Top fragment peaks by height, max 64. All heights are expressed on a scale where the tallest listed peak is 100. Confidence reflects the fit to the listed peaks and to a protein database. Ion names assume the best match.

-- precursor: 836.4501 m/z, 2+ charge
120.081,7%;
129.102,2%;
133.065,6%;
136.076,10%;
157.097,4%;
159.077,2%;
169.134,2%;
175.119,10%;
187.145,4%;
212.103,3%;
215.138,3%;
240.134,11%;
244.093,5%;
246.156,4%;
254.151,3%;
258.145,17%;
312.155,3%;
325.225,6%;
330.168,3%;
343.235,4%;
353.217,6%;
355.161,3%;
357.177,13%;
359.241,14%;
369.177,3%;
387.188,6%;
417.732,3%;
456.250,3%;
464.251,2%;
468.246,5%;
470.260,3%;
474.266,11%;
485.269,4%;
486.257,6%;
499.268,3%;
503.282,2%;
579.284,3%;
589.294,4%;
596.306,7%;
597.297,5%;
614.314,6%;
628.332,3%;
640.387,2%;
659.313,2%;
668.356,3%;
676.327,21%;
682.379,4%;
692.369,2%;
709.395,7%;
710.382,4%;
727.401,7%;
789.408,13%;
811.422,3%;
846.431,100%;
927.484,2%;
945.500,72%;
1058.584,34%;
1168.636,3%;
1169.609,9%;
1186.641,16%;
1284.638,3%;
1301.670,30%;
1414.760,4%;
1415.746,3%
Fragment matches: 175.119: y_1 +R, 246.156: y_2 +A, 359.241: y_3 +L, 474.266: y_4 +D, 589.294: y_5 +D, 676.327: y_6 +S, 789.408: y_7 +L, 846.431: y_8 +G, 945.500: y_9 +V, 1058.584: y_10 +L, 1186.641: y_11 +Q, 1301.670: y_12 +D, 1414.760: y_13 +L, 157.097: b_2 +VG, 258.145: b_3 +T, 486.257: b_5 +LD, 614.314: b_6 +Q, 727.401: b_7 +L, 927.484: y_9-18, 464.251: y_9-18^2+, 1168.636: y_11-18, 1169.609: y_11-17, 1284.638: y_12-17, 240.134: b_3-18, 353.217: b_4-18, 468.246: b_5-18, 596.306: b_6-18, 709.395: b_7-18, 129.102: a_2, 159.077: int GT, 187.145: int TL-28, 215.138: int TL, 244.093: int DQ, 312.155: int TLD-18, 330.168: int TLD, 357.177: int LDQ, 387.188: int GTLD, 470.260: int LDQL
Call: VGTLDQLVGLSDDLAR, probability 99%
Monoisotopic mass: 1670.8839 Da; Explained intensity: 83%; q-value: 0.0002; Order not shown by the fragments: V1-G2

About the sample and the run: Protein digestion was performed with trypsin. The measurements were made on Q Exactive HF.